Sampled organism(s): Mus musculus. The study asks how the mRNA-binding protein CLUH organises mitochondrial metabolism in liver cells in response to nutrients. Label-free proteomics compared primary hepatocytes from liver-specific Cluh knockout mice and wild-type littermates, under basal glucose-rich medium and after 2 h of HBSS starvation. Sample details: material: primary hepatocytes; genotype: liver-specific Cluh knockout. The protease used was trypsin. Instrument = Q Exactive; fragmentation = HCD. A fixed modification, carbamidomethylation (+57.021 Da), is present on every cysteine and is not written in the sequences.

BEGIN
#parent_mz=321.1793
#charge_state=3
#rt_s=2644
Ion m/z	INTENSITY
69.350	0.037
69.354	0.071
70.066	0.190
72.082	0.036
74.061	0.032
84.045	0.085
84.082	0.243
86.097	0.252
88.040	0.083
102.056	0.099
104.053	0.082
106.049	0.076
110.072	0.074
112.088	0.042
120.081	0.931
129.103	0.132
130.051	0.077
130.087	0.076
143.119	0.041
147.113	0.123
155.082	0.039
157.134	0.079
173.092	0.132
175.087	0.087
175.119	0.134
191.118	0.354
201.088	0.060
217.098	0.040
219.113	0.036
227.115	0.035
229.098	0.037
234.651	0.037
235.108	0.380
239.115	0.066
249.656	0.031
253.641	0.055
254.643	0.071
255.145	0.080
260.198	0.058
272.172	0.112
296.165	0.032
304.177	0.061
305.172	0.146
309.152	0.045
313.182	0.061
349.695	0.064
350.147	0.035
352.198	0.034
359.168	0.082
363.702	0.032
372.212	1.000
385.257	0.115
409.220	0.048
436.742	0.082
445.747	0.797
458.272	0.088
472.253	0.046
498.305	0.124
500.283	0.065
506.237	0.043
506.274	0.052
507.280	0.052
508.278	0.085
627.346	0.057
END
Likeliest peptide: AFSRDLPR
How sure: 0.99
Modifications: none
Chemical formula: C42H68N14O12
Calculated monoisotopic mass: 960.5141 Da
Error: +2.0 ppm
Explained intensity: 62%
Cleavages seen: 6 of 7
Stretches of unproven order: S3-R4
Fragment assignments:
y6++	372.212
imm(F)	120.081
y7++	445.747
internal FS	235.108
a2	191.118
imm(L/I)	86.097
imm(P)	70.066
y1	175.119
y3	385.257
y2	272.172
imm(D)	88.040
y7-H2O++	436.742
internal SRD	359.168
y2-NH3	255.145
y4	500.283
internal SRDL	472.253
internal FSRD	506.237
imm(R-NH3)	112.088
internal FS-H2O	217.098
b2	219.113
y6-NH3++	363.702